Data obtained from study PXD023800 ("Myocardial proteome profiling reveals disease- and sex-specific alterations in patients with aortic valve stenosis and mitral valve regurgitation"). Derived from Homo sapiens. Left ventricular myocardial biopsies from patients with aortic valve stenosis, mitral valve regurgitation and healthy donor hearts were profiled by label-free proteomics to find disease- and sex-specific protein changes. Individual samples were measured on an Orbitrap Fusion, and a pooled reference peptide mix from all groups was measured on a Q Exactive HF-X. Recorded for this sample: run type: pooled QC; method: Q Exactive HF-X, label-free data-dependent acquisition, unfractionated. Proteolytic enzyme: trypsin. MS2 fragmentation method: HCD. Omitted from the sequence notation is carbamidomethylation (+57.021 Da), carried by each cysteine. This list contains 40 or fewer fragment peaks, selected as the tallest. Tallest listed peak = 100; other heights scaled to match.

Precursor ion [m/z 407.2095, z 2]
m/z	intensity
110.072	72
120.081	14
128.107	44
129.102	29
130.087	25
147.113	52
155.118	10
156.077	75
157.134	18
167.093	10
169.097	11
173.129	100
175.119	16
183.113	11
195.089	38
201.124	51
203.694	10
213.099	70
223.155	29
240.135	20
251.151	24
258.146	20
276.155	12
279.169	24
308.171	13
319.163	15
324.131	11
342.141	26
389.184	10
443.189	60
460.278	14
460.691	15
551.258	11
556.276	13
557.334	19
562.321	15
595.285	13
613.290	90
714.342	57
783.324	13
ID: VTGLTEGH
Match confidence: 0.99
PTMs: none
Elemental formula: C34H56N10O13
Calculated mass: 812.4028 Da
Error: +2.0 ppm
Protein: Titin (TTN, Q8WZ42)
Location: 25890-25897
Species: Homo sapiens
Residues the ladder does not order: none
Annotated peaks:
- 156.077: y1
- 213.099: y2
- 342.141: y3
- 443.189: y4
- 556.276: y5
- 613.290: y6
- 714.342: y7
- 201.124: b2
- 258.146: b3
- 195.089: y2-H2O
- 324.131: y3-H2O
- 595.285: y6-H2O
- 183.113: b2-H2O
- 240.135: b3-H2O
- 173.129: a2
- 110.072: immonium H